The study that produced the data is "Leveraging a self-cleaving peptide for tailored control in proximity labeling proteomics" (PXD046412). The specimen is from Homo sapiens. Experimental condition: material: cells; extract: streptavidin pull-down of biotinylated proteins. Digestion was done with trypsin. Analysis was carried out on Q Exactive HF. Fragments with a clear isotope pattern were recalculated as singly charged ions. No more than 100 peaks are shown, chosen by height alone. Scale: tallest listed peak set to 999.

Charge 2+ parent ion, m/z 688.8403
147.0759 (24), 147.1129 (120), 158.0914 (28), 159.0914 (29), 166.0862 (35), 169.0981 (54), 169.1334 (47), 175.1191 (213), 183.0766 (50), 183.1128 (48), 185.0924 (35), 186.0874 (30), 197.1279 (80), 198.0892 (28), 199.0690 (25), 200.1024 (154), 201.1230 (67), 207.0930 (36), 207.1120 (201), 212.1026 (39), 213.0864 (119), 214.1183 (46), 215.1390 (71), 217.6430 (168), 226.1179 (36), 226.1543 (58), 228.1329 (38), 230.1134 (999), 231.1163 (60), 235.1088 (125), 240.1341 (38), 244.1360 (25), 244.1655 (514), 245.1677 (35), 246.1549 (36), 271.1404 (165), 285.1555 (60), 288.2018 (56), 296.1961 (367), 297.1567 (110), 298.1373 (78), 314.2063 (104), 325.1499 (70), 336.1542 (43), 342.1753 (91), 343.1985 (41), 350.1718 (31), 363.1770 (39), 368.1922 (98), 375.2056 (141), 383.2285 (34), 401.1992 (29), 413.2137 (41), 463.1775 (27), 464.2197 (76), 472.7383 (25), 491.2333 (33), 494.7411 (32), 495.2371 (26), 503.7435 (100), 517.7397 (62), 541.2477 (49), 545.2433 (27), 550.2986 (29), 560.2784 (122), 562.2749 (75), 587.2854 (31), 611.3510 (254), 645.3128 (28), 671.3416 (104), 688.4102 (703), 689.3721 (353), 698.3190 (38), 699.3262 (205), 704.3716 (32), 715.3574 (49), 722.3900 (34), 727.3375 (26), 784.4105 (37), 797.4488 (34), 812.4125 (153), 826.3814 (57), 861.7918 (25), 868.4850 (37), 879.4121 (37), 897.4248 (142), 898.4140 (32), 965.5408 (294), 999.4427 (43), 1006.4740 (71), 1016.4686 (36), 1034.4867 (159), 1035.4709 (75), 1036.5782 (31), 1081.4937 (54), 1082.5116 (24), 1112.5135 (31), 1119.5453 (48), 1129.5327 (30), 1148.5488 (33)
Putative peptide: SFTPHQQAHIPN (confidence 0.99)
Precursor mass error: +2.0 ppm
Explained intensity: 26%
Bonds covered: 9 of 11
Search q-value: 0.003
Source protein: Symplekin (SYMPK, Q92797)
Protein positions: 1081-1092
Order not fixed by the main ion series: H5-Q6, P11-N12
Explained peaks: y2 230.1134, y3 343.1985, y8^2 472.7383, y11^2 645.3128, b2 235.1088, b3 336.1542, b6 698.3190, b7 826.3814, b8 897.4248, b9 1034.4867, b9^2 517.7397, y2-18 212.1026, y2-17 213.0864, y8-17^2 464.2197, b8-18 879.4121, b9-18 1016.4686, b10-18 1129.5327, a2 207.1120, internal PHQ 363.1770, internal PHQQ 491.2333, internal PHQQA 562.2749, y2 iso1 231.1163